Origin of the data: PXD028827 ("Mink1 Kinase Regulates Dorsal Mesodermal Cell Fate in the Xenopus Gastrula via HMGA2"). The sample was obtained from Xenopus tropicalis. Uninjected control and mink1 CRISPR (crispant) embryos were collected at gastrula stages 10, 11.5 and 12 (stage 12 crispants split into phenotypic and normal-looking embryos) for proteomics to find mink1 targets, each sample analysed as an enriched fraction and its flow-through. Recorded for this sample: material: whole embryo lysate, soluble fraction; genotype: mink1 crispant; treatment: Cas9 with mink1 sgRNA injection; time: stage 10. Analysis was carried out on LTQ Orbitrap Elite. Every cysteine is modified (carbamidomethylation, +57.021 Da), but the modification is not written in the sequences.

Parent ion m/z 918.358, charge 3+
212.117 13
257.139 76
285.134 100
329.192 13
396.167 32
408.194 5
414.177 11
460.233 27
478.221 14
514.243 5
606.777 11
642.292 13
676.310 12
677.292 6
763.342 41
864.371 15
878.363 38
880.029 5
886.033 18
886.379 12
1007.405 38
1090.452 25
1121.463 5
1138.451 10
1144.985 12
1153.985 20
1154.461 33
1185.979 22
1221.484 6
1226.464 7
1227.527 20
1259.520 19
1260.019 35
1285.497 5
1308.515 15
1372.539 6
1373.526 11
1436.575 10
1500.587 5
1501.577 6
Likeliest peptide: HFESTGRAS[Phospho]AEGASM[Oxidation]MEDSSEMGPR
Certainty: 50%
Other possibilities: HFESTGRAS[Phospho]AEGASMM[Oxidation]EDSSEMGPR - 40%; HFES[Phospho]TGRASAEGASMM[Oxidation]EDSSEMGPR - 10%
Same sequence; the site is what is uncertain.
Measured neutral mass: 2752.052 Da
Ions assigned, taking the likeliest candidate: 257.139 is a2, 285.134 is b2, 329.192 is y3, 396.167 is b3-H2O, 408.194 is b7^2+, 414.177 is b3, 460.233 is y4, 478.221 is b9-H3PO4^2+, 606.777 is b12-H3PO4^2+, 642.292 is b13-H3PO4^2+, 676.310 is y6, 763.342 is y7, 878.363 is y8, 1007.405 is y9, 1138.451 is y10, 1185.979 is y23-H3PO4^2+, 1221.484 is y11-CH4SO, 1226.464 is y23-NH3^2+, 1259.520 is y24-H3PO4^2+, 1260.019 is y24-H3PO4^2+ M+1, 1285.497 is y11, 1308.515 is y24^2+, 1372.539 is y12, 1436.575 is y14-CH4SO, 1500.587 is y14, 1501.577 is y14 M+1